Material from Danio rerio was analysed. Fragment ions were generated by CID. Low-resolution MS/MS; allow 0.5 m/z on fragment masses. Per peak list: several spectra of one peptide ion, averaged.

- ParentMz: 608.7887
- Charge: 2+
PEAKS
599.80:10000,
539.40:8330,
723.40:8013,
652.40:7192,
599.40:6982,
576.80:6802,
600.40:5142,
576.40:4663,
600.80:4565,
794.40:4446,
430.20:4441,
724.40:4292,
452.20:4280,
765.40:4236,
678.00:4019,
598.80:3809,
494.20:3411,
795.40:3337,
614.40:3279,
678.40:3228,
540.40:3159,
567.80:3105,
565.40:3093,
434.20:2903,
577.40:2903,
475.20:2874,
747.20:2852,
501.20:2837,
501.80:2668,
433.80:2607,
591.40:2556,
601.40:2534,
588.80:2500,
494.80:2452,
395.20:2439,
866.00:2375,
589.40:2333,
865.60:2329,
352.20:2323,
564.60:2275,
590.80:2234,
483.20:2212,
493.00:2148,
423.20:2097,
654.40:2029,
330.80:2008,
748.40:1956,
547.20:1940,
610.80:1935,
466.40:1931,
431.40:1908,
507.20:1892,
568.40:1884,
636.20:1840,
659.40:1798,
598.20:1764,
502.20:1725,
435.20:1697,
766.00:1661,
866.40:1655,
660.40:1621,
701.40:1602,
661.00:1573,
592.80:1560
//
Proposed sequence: FGM[+15.9949]AAALSGTM[+15.9949]K (almost certain, 99%)
PTMs: oxidation on M3 and oxidation on M11; Chemical formula: C51H85N13O17S2; Calculated mass: 1215.5628 Da; Bonds covered: 7 of 11; Order not shown by the fragments: F1-M3, T10-K12
Peak identities: 352.20 [b3] | 395.20 [y3] | 423.20 [b4] | 434.20 [y4-H2O] | 452.20 [y4] | 494.20 [b5] | 539.40 [y5] | 540.40 [y5 iso1] | 565.40 [b6] | 599.80 [parent-H2O 2+] | 652.40 [y6] | 678.40 [b7] | 723.40 [y7] | 724.40 [y7 iso1] | 765.40 [b8] | 794.40 [y8] | 865.60 [y9]